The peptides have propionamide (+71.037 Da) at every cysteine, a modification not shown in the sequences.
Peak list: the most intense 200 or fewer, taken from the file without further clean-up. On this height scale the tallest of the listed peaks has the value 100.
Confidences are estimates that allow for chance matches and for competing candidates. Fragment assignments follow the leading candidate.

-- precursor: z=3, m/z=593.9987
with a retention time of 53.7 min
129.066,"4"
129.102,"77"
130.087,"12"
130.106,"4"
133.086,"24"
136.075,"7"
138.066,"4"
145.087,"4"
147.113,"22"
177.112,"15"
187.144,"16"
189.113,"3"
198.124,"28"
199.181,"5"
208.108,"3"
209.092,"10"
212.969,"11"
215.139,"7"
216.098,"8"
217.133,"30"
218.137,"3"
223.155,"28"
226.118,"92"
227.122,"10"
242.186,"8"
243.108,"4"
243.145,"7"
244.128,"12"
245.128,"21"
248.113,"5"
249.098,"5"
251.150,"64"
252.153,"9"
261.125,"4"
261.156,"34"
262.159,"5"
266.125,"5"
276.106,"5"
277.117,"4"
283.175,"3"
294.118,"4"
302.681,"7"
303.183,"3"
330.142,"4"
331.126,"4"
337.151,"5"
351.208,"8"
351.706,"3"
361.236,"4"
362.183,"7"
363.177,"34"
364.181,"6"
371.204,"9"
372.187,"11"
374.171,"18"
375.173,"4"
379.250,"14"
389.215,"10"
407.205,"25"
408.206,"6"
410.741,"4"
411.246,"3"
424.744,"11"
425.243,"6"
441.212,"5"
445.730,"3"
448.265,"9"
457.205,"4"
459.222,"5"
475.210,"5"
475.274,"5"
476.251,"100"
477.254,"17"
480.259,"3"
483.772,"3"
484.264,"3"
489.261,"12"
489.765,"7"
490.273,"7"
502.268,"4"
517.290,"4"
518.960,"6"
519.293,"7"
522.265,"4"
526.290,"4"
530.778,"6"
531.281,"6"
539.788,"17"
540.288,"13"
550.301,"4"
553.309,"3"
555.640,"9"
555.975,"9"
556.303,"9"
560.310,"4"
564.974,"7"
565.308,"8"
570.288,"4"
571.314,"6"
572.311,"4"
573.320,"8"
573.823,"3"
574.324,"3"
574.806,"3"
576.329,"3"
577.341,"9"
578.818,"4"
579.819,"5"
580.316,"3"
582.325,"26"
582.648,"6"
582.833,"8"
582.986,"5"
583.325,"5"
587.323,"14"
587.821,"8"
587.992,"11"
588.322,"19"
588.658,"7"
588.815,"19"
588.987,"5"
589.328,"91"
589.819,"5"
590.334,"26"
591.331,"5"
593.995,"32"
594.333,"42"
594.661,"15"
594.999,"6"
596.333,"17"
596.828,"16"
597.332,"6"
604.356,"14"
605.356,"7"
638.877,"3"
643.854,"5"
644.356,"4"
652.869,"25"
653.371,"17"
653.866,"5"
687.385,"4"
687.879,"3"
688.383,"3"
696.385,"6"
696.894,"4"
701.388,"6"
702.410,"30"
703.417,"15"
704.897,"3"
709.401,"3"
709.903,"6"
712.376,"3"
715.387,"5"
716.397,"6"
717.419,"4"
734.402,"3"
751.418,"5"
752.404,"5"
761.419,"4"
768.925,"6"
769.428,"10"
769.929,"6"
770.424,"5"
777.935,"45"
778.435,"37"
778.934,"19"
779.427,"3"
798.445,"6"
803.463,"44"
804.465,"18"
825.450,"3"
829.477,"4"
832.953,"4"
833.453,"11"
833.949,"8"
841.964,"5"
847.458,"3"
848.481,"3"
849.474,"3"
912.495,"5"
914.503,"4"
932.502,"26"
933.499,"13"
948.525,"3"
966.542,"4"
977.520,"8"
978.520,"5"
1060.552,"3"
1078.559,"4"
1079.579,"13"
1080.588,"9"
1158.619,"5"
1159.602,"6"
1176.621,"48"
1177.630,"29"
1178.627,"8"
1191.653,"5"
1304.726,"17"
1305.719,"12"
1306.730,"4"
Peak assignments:
y1 +K	147.113
y2 +N	261.156
y3 +Q	389.215
y4 +S	476.251
y5 +L	589.328
y6 +L	702.410
y7 +T	803.463
y8 +E	932.502
y9 +F	1079.579
y10 +P	1176.621
y10++	588.815
y12++ +LK	709.401
y13++ +H	777.935
y13+++	518.960
y14++ +Q	841.964
b2 +PQ	226.118
b3 +H	363.177
b5 +LK	604.356
b5++	302.681
b6++ +P	351.208
b7 +F	848.481
b7++	424.744
b8 +E	977.520
b8++	489.261
b9 +T	1078.559
b9++	539.788
b10 +L	1191.653
b10++	596.333
b11 +L	1304.726
b11++	652.869
b12++ +S	696.385
y1-H2O	129.102
y1-NH3	130.087
y2-H2O	243.145
y2-NH3	244.128
y3-H2O	371.204
y3-NH3	372.187
y4-NH3	459.222
y5-H2O	571.314
y8-H2O	914.503
y10-H2O	1158.619
y10-NH3	1159.602
y13-H2O++	768.925
y13-NH3++	769.428
y14-H2O++	832.953
y14-NH3++	833.453
b2-H2O	208.108
b2-NH3	209.092
b5-NH3	587.323
b8-H2O++	480.259
b9-H2O	1060.552
b9-H2O++	530.778
b9-NH3++	531.281
b12-H2O++	687.385
b13-H2O++	751.418
a2	198.124
precursor-H2O+++	587.992
precursor-NH3+++	588.322
precursor+++	593.995
internal-TL-CO	187.144
internal-TL	215.139
internal-SQ	216.098
internal-PF-CO	217.133
internal-HL-CO	223.155
internal-LK	242.186
internal-QN	243.108
internal-PF	245.128
internal-HL	251.150
internal-QH	266.125
internal-FE	277.117
internal-SQN	330.142
internal-PFE	374.171
internal-KPFE	502.268
internal-PFETLL	701.388
y1-H2O isotope	130.106
internal-PF-CO isotope	218.137
b2 isotope	227.122
internal-HL isotope	252.153
y2 isotope	262.159
b5++ isotope	303.183
b6++ isotope	351.706
b3 isotope	364.181
internal-PFE isotope	375.173
b7++ isotope	425.243
y4 isotope	477.254
b8++ isotope	489.765
y13+++ isotope	519.293
b9++ isotope	540.288
precursor-NH3+++ isotope	588.658
precursor-NH3+++ 2nd isotope	588.987
y5 isotope	590.334
precursor+++ isotope	594.333
b5 isotope	605.356
b11++ isotope	653.371
b11++ 2nd isotope	653.866
y6 isotope	703.417
y13-NH3++ isotope	769.929
y13-NH3++ 2nd isotope	770.424
y13++ isotope	778.435
y13++ 2nd isotope	778.934
y7 isotope	804.465
y14-NH3++ isotope	833.949
y8 isotope	933.499
b8 isotope	978.520
y9 isotope	1080.588
y10 isotope	1177.630
y10 2nd isotope	1178.627
b11 isotope	1305.719
b11 2nd isotope	1306.730
Ranked matches:
1) PQHLKPFETLLSQNK - secure
Modifications: none
Calculated monoisotopic mass: 1778.9679 Da
Mass error: +3.6 ppm
Bonds covered: 13 of 14
Neutral mass: 1778.974 Da
Residues whose order the peaks leave open: L4-K5

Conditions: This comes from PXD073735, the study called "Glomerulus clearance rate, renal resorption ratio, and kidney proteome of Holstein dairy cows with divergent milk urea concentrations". The sample was obtained from Bos taurus. Sample details: strain: German Holstein; material: kidney cortex and medulla; medium: total mixed ration, 15% crude protein. Proteolytic enzyme: trypsin. Mass spectrometer used: Q Exactive HF.